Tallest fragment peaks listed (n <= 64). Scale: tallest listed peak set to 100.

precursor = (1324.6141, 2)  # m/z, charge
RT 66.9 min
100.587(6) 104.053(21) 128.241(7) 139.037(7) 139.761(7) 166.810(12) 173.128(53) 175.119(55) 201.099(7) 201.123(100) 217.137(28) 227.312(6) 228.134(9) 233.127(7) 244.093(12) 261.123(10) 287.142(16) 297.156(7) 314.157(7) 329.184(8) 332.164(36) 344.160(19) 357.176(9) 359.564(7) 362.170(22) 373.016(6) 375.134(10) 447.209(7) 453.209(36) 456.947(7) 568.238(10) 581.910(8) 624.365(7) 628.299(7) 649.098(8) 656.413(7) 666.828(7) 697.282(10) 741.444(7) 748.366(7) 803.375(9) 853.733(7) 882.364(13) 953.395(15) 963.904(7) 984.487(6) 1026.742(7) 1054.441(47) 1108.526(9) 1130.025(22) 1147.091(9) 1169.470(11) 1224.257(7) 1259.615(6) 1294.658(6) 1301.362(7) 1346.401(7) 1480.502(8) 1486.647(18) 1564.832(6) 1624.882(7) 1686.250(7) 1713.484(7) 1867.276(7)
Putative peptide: TVMIGGEPYTLGLFDTAGQEDYDR, 90%
Mods: none; Bond coverage: 11 of 23; Protein: Cell division control protein 42 homolog (CDC42, P60953); Species: Homo sapiens; Precursor neutral mass: 2647.214 Da; Residues the ladder does not order: T1-V2, I4-L11, G12-F14, G18-Q19, Y22-D23
Ion assignments: 201.123 [b2] | 175.119 [y1] | 173.128 [a2] | 1054.441 [y9] | 332.164 [b3] | 453.209 [y3] | 362.170 [internal PYT] | 104.053 [imm(M)] | 344.160 [internal PYT-H2O] | 1486.647 [y13] | 953.395 [y8] | 882.364 [y7] | 244.093 [internal GGE] | 1169.470 [y10] | 261.123 [internal PY] | 568.238 [y4] | 697.282 [y5] | 357.176 [internal IGGE] | 228.134 [internal IGG] | 314.157 [b3-H2O] | 233.127 [internal PY-CO]

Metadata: Sample: Homo sapiens. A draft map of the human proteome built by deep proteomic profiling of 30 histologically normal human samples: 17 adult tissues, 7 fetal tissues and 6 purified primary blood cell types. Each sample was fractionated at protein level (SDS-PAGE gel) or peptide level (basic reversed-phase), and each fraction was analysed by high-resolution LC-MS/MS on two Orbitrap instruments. Recorded for this sample: clinical group: histologically normal; time: adult; material: monocytes; extract: basic reversed-phase peptide fractionation; method: basic reversed-phase fractionation, LTQ Orbitrap Velos; fraction: 22. The peptide ions were fragmented by HCD.